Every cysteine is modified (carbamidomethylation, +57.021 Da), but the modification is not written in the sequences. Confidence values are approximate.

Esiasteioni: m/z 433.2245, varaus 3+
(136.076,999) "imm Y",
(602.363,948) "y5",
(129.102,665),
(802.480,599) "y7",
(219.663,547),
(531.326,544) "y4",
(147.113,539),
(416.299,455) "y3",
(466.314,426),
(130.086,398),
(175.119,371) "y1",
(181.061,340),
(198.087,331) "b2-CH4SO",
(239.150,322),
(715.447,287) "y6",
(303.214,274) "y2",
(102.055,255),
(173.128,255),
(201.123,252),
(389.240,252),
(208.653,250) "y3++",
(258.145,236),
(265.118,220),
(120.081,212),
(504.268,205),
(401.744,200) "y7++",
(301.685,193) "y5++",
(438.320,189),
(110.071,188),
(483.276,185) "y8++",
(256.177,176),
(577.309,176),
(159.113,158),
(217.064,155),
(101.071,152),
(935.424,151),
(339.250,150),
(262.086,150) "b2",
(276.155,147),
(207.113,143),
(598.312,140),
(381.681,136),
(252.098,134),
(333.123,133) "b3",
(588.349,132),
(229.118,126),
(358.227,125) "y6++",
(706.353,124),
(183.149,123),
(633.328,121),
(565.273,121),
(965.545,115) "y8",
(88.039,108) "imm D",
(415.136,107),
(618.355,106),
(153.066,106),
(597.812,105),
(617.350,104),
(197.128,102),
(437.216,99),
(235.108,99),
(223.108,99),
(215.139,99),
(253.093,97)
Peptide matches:
* M[Oxidation]NAYSLADIKR - confident
Formula: C55H92N16O18S | Observed mass: 1296.652 Da | Order not fixed by the main ion series: M1-N2

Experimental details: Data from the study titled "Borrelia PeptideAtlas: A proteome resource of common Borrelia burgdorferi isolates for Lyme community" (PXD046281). Organism(s): Borreliella burgdorferi. Sample details: run type: fraction series; strain: B31-5A4; extract: total proteome, high pH reversed-phase fractionation; fraction: fraction 8.